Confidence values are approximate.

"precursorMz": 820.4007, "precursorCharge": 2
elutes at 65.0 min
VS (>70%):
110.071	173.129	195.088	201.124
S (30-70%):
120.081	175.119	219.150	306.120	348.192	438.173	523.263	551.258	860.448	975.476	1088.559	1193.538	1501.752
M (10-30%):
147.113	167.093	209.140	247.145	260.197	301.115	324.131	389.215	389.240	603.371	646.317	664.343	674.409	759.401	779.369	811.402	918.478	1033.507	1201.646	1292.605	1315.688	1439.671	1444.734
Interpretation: HGENIIDTLGAEVDR via the M+1 peak (probable, 90%)
Mods: none
Formula: C68H111N21O26
Calculated mass: 1637.8009 Da
Cleavages seen: 11 of 14
Fragment ions: 110.071 imm H, 195.088 b2, 1088.559 y10, 860.448 y8, 975.476 y9, 1501.752 y14, 175.119 y1, 551.258 b5, 438.173 b4, 523.263 a5, 306.120 b3-H2O, 324.131 b3, 1315.688 y12, 646.317 y6, 1444.734 y13, 811.402 p-NH3 2+, 1201.646 y11, 664.343 b6, 779.369 b7, 167.093 a2, 759.401 y7, 301.115 int. GEN, 389.215 y3

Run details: Organism: Homo sapiens. Sample conditions: clinical group: histologically normal; time: adult; material: frontal cortex; extract: basic reversed-phase peptide fractionation; method: basic reversed-phase fractionation, LTQ Orbitrap Elite; fraction: 02. Digest: trypsin. Note that fragmentation was by HCD.